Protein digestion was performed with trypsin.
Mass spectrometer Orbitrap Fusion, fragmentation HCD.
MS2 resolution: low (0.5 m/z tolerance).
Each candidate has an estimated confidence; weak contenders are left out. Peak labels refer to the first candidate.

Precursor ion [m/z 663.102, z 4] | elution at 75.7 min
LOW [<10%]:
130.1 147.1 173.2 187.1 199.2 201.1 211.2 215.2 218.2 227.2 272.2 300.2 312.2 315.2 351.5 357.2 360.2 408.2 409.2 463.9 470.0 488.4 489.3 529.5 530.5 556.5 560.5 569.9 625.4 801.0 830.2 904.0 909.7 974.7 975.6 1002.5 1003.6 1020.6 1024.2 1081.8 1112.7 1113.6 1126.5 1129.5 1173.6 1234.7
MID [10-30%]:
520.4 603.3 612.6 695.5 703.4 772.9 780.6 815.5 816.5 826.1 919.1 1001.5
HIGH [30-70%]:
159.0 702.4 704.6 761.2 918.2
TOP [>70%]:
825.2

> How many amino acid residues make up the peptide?
23 residues in total.

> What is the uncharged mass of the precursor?
It comes to 2648.379 Da, via (m/z − 1.00728) × 4.

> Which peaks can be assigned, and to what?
{"147.1": "y1 +K", "218.2": "y2 +A", "360.2": "y4 +AA", "488.4": "y5 +Q", "603.3": "y6 +D", "702.4": "y7 +V", "815.5": "y8 +I", "408.2": "y8²⁺", "1001.5": "y9 +W", "1129.5": "y10 +Q", "625.4": "b10²⁺", "704.6": "b12²⁺ +GT", "761.2": "b13²⁺ +I", "825.2": "b14²⁺ +Q", "918.2": "b15²⁺ +W", "612.6": "b15³⁺", "974.7": "b16²⁺ +I", "1081.8": "b18²⁺ +VD", "130.1": "y1-NH3", "201.1": "y2-NH3", "272.2": "y3-NH3", "695.5": "b12-H2O²⁺", "211.2": "a2", "159.0": "imm. W", "703.4": "y7 iso1", "1002.5": "y9 iso1"}

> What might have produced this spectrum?
THRPFPRLDEGTIQWIVDQAAAK 99%

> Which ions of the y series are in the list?
y1, y2, y4, y5, y6, y7, y8, y9 and y10.

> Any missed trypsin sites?
No cut occurred after R7, so the count is 1.

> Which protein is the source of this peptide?
Myotubularin-related protein 5 (Sbf1, Q6ZPE2), residues 501 to 523.

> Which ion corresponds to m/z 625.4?
That's b10²⁺ at m/z 625.4, in other words the first 10 residues (THRPFPRLDE), charge 2+.